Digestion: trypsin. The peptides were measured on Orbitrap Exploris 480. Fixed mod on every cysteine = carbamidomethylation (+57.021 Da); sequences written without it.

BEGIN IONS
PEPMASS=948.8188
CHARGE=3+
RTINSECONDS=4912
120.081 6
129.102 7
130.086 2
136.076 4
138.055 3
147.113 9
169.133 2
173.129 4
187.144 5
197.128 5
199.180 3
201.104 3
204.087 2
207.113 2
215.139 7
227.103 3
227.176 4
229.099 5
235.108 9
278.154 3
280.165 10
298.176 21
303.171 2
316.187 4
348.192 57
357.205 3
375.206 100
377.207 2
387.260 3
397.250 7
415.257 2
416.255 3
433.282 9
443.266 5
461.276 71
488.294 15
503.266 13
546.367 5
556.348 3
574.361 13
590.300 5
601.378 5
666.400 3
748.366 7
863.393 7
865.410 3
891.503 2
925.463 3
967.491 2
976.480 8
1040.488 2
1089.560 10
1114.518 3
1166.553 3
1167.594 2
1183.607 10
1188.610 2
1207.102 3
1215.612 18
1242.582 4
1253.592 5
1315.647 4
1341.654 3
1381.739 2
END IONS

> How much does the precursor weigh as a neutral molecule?
Take the m/z, subtract 1.00728, multiply what remains by 3, and you get 2843.435 Da.

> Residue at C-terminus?
Lysine [K].

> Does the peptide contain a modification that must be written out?
Yes. Modification entry: oxidation on M13.

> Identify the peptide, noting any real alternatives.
{"LTTVPEENREVIM(+15.99)QVLLDSASPMQK": "98%"}

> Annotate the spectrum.
| m/z | ion |
|---|---|
| 129.102 | y1-H2O |
| 130.086 | y1-NH3 |
| 147.113 | y1 |
| 187.144 | a2 |
| 197.128 | b2-H2O |
| 215.139 | b2 |
| 298.176 | b3-H2O |
| 316.187 | b3 |
| 387.260 | a4 |
| 397.250 | b4-H2O |
| 415.257 | b4 |
| 503.266 | y4 |
| 590.300 | y5 |
| 748.366 | y7 |
| 863.393 | y8 |
| 976.480 | y9 |
| 1089.560 | y10 |
| 1183.607 | y21-CH4SO^2 |
| 1207.102 | y21-NH3^2 |
| 1215.612 | y21^2 |
| 1315.647 | y23^2 |
| 1381.739 | b12 |

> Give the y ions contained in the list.
y1, y4, y5, y7, y8, y9, y10, y21 and y23.

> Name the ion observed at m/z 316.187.
The peak at m/z 316.187 comes from b3, that is, the first 3 residues (LTT), charge 1+.